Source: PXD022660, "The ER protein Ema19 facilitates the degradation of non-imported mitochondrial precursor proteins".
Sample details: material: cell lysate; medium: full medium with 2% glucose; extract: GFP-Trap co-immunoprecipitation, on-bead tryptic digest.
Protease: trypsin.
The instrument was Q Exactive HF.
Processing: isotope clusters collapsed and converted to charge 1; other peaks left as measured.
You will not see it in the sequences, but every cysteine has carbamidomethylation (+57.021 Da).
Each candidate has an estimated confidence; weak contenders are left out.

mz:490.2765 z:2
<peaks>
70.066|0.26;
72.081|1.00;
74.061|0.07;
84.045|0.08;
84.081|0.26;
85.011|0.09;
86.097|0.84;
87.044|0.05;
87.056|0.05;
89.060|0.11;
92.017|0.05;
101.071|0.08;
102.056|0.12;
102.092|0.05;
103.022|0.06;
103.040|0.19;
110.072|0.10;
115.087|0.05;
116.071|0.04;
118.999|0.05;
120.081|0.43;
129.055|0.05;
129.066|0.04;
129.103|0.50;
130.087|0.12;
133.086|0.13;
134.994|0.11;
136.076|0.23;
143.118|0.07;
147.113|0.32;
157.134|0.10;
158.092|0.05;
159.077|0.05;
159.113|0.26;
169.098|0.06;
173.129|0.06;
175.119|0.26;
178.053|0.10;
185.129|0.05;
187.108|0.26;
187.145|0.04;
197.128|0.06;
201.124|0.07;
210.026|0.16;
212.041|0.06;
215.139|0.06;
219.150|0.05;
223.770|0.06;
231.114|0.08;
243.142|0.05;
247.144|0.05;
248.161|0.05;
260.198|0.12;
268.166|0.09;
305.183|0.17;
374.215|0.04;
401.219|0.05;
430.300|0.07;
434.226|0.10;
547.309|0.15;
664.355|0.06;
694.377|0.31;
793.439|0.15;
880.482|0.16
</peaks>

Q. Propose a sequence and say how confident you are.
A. VSVFLEGTK (99%)

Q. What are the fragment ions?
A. {"72.081": "imm(V)", "74.061": "imm(T)", "84.045": "imm(E-H2O)", "84.081": "imm(K-NH3)", "86.097": "imm(L/I)", "102.056": "imm(E)", "120.081": "imm(F)", "129.103": "y1-H2O", "130.087": "y1-NH3", "147.113": "y1", "159.077": "int GT", "159.113": "a2", "169.098": "b2-H2O", "187.108": "b2", "219.150": "int VF-CO", "247.144": "int VF", "248.161": "y2", "268.166": "b3-H2O", "305.183": "y3", "434.226": "y4", "547.309": "y5", "694.377": "y6", "793.439": "y7", "880.482": "y8"}

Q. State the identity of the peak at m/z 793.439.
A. m/z 793.439 is assigned as y7, that is, the last 7 residues (VFLEGTK), charge 1+.

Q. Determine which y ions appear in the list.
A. y1, y2, y3, y4, y5, y6, y7 and y8.

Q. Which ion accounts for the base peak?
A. m/z 72.081 is due to imm(V), that is, the immonium ion of valine.

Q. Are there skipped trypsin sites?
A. Count: 0.